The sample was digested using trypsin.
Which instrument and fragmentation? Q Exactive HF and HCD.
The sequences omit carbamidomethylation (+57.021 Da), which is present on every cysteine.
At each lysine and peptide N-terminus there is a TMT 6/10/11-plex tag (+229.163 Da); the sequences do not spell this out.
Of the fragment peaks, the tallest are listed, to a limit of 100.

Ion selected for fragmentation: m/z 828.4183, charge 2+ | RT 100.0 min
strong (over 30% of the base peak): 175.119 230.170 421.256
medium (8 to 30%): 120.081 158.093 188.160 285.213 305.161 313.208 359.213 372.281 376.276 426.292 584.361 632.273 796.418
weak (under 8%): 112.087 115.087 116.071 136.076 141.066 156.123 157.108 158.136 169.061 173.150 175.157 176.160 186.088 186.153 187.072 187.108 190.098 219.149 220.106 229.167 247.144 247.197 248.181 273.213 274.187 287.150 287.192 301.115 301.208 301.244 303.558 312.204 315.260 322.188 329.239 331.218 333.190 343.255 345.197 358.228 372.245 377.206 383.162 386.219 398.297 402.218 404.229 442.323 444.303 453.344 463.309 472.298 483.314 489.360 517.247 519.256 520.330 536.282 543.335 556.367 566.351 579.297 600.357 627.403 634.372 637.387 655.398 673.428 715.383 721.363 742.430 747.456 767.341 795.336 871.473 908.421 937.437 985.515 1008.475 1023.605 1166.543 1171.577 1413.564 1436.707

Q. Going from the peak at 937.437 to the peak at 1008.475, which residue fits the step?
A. The residue mass of alanine (A) is 71.037, which matches the gap of 71.038.

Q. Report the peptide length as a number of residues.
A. The peptide is 14 residues long.

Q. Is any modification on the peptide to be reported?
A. Yes, it bears oxidation on M1.

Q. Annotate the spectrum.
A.
- y1, 175.119
- y2, 322.188
- y3, 421.256
- y4, 536.282
- y7, 721.363
- y9, 937.437
- y10, 1008.475
- y12, 1166.543
- b1, 377.206
- y1-H2O, 157.108
- y1-NH3, 158.093
- y2-NH3, 305.161
- y3-NH3, 404.229
- y4-NH3, 519.256
- b2-CH4SO, 426.292
- b3-CH4SO, 483.314
- b4-CH4SO, 584.361
- b5-CH4SO, 655.398
- b6-CH4SO, 742.430
- b7-CH4SO, 871.473
- b9-CH4SO, 985.515
- b11-CH4SO, 1171.577
- precursor-CH4SO^2+, 796.418
- internal GGA, 186.088
- internal GGAD, 301.115
- imm(R-NH3), 112.087
- imm(F), 120.081
- cleaved tag, 230.170

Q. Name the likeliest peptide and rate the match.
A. M(ox)IGTASEGGADVFR
Estimated probability: 0.99
Looks chimeric with: DGDDYIINGSK (2+, m/z 827.94): y1 376.276, b2 402.218, y2 463.309, b3 517.247, y3 520.330, b4 632.273, y4 634.372, y5 747.456, b5 795.336, b6 908.421, y7 1023.605